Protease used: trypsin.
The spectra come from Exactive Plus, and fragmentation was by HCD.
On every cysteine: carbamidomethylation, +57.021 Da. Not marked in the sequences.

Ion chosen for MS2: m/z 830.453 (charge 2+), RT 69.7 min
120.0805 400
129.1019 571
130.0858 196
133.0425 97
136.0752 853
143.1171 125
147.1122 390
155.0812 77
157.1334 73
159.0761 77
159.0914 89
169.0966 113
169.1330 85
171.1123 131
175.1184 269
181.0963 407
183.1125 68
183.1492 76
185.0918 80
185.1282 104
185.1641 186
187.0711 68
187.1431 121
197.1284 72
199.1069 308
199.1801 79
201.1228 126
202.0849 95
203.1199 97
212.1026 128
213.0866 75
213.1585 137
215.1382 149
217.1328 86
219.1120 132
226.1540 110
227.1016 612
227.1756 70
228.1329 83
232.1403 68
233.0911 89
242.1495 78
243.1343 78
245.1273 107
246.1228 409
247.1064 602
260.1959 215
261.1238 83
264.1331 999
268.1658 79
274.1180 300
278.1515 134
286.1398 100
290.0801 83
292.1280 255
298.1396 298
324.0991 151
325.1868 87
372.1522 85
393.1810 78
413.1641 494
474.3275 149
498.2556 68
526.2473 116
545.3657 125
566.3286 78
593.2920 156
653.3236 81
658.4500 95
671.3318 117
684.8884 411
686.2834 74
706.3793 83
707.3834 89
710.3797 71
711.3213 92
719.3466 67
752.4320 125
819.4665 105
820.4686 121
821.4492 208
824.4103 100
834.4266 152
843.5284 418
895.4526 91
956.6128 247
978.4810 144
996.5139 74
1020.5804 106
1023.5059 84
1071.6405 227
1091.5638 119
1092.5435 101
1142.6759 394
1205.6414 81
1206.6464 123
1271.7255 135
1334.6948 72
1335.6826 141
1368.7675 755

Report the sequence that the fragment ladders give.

The precursor, m/z 830.453 with charge state 2+, has neutral mass 1658.891 Da.

y ions read from the C-terminal end; the starting point is water plus a proton (19.018):
y1 147.1122: +128.0944 = K
y2 260.1959: +113.0837 = L/I
y4 474.3275: +214.1316 = a gap that fits L/I + T (order open)
y5 545.3657: +71.0382 = A
y6 658.4500: +113.0843 = L/I
y8 843.5284: +185.0784 = a gap that fits A + N, or G + Q (order open)
y9 956.6128: +113.0844 = L/I
y10 1071.6405: +115.0277 = D
y11 1142.6759: +71.0354 = A
y12 1271.7255: +129.0496 = E
y13 1368.7675: +97.0420 = P
The gap from the last y ion to the whole peptide (MH+) is 291.13, which corresponds to a gap that fits Q + Y (order open)

Putting the steps together: [gap 291.13]PEADL[gap 185.0784]LA[gap 214.1316]LK. This is not a full sequence. Each L may be isoleucine.

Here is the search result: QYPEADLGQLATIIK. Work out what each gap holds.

QY weighs 291.122, for the gap of 291.13.
GQ weighs 185.080, for the gap of 185.0784.
TI weighs 214.132, for the gap of 214.1316.
Peptide mass: 1658.888 Da (calculated).

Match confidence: high
Peaks accounted for:
129.1019,y1-H2O
130.0858,y1-NH3
136.0752,imm(Y)
147.1122,y1
260.1959,y2
264.1331,a2
274.1180,b2-H2O
286.1398,DLG internal
292.1280,b2
298.1396,PEA internal
372.1522,b3-NH3
413.1641,PEAD internal
474.3275,y4
526.2473,PEADL internal
545.3657,y5
658.4500,y6
684.8884,y13²⁺
686.2834,b6-H2O
821.4492,parent-H2O²⁺
843.5284,y8
956.6128,y9
1071.6405,y10
1142.6759,y11
1271.7255,y12
1368.7675,y13